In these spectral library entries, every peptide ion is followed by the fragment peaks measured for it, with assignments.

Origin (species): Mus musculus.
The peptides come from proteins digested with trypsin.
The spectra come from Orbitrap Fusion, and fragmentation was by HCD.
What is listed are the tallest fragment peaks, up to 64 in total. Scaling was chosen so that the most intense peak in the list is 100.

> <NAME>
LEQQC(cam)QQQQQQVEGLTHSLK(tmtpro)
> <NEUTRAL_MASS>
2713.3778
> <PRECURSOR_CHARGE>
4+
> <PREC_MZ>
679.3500
# m/e,Rel. Int.,label
101.071,18,Q immonium
102.055,7,E immonium
110.071,16,H immonium
146.093,8,
173.499,100,
175.119,6,
215.139,10,a2
230.171,13,
239.114,19,
240.099,26,
243.135,9,b2
257.126,18,
289.097,11,
305.215,7,tag ion
351.131,11,
362.210,8,
368.158,15,
371.195,9,b3
385.183,6,internal QQQ
388.290,8,
394.754,15,y4++
400.131,10,
417.157,7,internal QQC(cam)
419.725,14,
445.277,6,y5++
451.322,42,y1
455.744,13,
476.252,7,
476.393,7,
476.430,6,
504.779,11,
505.279,16,
510.231,9,
530.330,8,y7++
534.361,8,
564.407,20,y2
594.851,17,y8++
618.841,7,
644.386,14,y9++
646.415,8,
649.384,8,
651.438,29,y3
658.034,24,
674.030,8,
699.904,8,y10-NH3++
700.407,9,y10-NH3++ isotope
719.870,8,
736.417,8,
763.934,12,y11-NH3++
787.345,6,b6
788.497,13,y4
828.459,8,
829.351,25,
838.442,7,
889.545,7,y5
906.481,9,
907.985,7,
908.984,8,
930.473,6,
942.433,16,
1008.545,8,
1009.548,8,
1071.480,7,
1202.677,7,
$$$$
Confidence in the match: 0.99

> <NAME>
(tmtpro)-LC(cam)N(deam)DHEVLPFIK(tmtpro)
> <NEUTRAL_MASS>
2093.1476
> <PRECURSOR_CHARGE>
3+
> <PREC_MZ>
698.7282
# m/e,Rel. Int.,label
110.071,5,H immonium
120.081,4,F immonium
136.076,5,
149.543,5,
149.553,7,
149.564,14,
149.574,8,
149.584,6,
155.082,4,
173.129,4,
175.119,6,
188.103,4,
198.088,7,
199.181,27,
201.124,8,
216.098,12,
227.176,12,
229.093,4,
230.171,7,
272.172,31,
275.081,6,
287.136,5,
296.197,5,
305.215,14,tag ion
311.172,9,
329.182,9,
341.219,5,
356.158,4,
372.098,5,
380.195,4,
388.289,12,
389.125,9,
398.205,4,
400.221,4,
424.258,4,
442.268,6,
451.230,4,
451.321,100,y1
452.288,4,
459.229,12,
461.308,4,y5++
469.242,5,
473.225,21,b5++
511.288,5,
523.750,10,
537.747,31,b6++
550.390,27,
551.350,4,
564.406,8,y2
573.283,4,
581.324,4,
582.326,8,
587.283,7,b7++
664.433,12,
694.410,4,
761.450,4,
778.474,8,
808.384,11,b4
808.527,15,y4
894.480,4,
921.483,6,
938.507,12,
1034.565,4,
1124.599,5,
$$$$
Confidence in the match: 0.85

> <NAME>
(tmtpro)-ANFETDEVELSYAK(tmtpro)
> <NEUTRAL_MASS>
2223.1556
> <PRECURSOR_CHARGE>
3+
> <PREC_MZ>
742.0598
# m/e,Rel. Int.,label
102.055,21,E immonium
120.081,13,F immonium
136.076,29,Y immonium
140.775,5,
172.450,6,
173.493,12,
173.502,55,
201.124,9,internal LS
213.087,7,
214.835,5,
215.140,7,internal EL-CO
217.082,19,internal TD
223.109,7,
227.756,6,
229.119,12,internal EV
230.171,12,
243.135,9,internal EL
245.077,34,internal DE
253.292,5,
267.975,6,
277.119,7,internal FE
280.929,6,
294.145,8,
305.216,18,tag ion
312.157,12,
319.186,14,
326.599,6,
328.113,7,internal ETD-H2O
344.147,8,internal DEV
346.125,27,internal ETD
350.517,6,
376.254,15,b1
383.707,46,
388.289,9,
391.893,5,
408.674,6,
425.228,24,
434.232,20,
451.322,97,y1
476.798,7,
476.906,9,
476.945,9,
481.686,6,
482.740,26,
490.297,33,b2
491.745,10,
515.313,8,
522.360,100,y2
547.261,19,
556.269,11,
574.235,6,
616.170,6,
637.365,43,b3
637.421,9,
685.423,45,y3
766.408,82,b4
772.456,68,y4
867.455,39,b5
885.540,13,y5
982.482,55,b6
1093.517,8,b7-H2O
1111.526,88,b7
1210.594,18,b8
1339.644,21,b9
$$$$
Confidence in the match: 0.99

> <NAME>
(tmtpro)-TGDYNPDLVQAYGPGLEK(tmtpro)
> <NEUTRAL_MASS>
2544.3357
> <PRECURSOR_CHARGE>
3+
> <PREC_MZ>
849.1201
# m/e,Rel. Int.,label
101.909,4,
103.347,4,
104.031,4,
104.667,4,
112.458,4,
136.076,12,Y immonium
173.497,100,
179.645,6,
200.775,7,
213.087,34,internal PD
230.171,9,
233.220,7,
271.149,6,
304.163,9,
305.214,8,tag ion
326.172,15,internal PDL
388.289,9,
424.266,20,y5++
430.030,7,
434.259,12,
451.322,40,y1
476.411,10,
476.455,8,
476.527,9,
525.743,19,
573.732,8,
578.312,30,b3
580.364,32,y2
623.409,9,
741.377,25,b4
748.421,10,
750.470,27,y4
816.490,20,
816.990,48,
840.519,12,
843.163,8,
855.419,100,b5
855.504,5,
904.545,34,y6
974.594,10,
1067.500,55,b7
1067.607,10,y7
1073.662,11,
1138.652,10,y8
1180.585,19,b8
1279.652,11,b9
1535.920,12,
1541.935,10,
1848.513,12,
$$$$
Confidence in the match: 0.99